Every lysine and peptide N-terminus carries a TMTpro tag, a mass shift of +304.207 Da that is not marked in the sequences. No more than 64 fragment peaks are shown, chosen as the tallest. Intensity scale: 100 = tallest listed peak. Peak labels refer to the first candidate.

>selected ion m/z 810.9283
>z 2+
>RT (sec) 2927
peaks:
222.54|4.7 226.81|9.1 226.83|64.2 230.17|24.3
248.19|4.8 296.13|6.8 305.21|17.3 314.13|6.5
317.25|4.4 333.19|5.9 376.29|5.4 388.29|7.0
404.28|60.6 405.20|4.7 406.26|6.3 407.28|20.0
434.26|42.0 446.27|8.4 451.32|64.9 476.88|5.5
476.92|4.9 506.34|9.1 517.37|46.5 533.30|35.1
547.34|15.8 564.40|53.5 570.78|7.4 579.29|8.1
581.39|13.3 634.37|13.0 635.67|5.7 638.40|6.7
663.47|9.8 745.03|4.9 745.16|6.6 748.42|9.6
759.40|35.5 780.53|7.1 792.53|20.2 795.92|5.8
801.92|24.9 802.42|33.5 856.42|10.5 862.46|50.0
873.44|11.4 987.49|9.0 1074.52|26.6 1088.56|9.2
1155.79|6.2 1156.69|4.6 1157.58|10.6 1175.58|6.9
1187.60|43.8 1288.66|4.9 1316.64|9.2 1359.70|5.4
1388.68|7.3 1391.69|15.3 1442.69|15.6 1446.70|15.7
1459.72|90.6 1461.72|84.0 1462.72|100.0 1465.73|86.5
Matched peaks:
| m/z | ion |
|---|---|
| 862.46 | b_5 |
| 1187.60 | y_11 |
| 434.26 | b_1 |
| 759.40 | y_7 |
| 533.30 | y_5 |
| 802.42 | prec-NH3++ |
| 1074.52 | y_10 |
| 801.92 | prec-H2O++ |
| 305.21 | cleaved tag |
| 547.34 | b_2 |
| 634.37 | b_3 |
| 873.44 | y_8 |
| 1157.58 | b_8-H2O |
| 856.42 | y_8-NH3 |
| 748.42 | b_4 |
| 1088.56 | b_7 |
| 987.49 | y_9 |
| 446.27 | y_4 |
| 1175.58 | b_8 |
| 296.13 | internal PES-H2O |
| 314.13 | internal PES |
| 406.26 | a_1 |
| 333.19 | y_3 |
| 1359.70 | b_10 |
| 1288.66 | b_9 |
Best match: ELSNNPESLASR (prob. 0.99)
Modifications: only the fixed ones | Elemental formula: C61[13C]7H114N18[15N]2O25 | Intensity explained: 33% | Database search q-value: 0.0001 | Protein's organism: Bdellovibrio bacteriovorus | Measured neutral mass: 1619.842 Da | Residues whose order the peaks leave open: P6-E7, S11-R12

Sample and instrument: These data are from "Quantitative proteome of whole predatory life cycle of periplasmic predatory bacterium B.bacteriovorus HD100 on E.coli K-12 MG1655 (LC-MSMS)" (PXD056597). The biological source of the sample is Bdellovibrio bacteriovorus HD100. The sample: strain: HD100 and K-12 MG1655; material: cell pellet; genotype: wild type; medium: Ca/HEPES buffer. enzyme=trypsin. The instrument in this experiment was Orbitrap Fusion Lumos.